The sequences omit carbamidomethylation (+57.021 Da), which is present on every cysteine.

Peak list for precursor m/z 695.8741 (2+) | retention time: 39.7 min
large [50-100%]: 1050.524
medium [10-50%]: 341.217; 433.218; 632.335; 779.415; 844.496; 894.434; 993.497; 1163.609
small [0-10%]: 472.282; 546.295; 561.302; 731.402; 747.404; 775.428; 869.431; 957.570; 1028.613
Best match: NLLGVDFAADLSR, 99%
Mods: none
Share of listed intensity explained: 78%
Bond coverage: 7 of 12
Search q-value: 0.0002
Residues whose order the peaks leave open: N1-L2, A9-R13
Annotated peaks: b3 at 341.217, y5 at 561.302, y6 at 632.335, y7 at 779.415, y8 at 894.434, y9 at 993.497, y10 at 1050.524, y11 at 1163.609

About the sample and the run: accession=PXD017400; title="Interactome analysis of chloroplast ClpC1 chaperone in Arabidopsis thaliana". Species of origin: Arabidopsis thaliana. Enzyme: trypsin. The mass spectrometer was Q Exactive.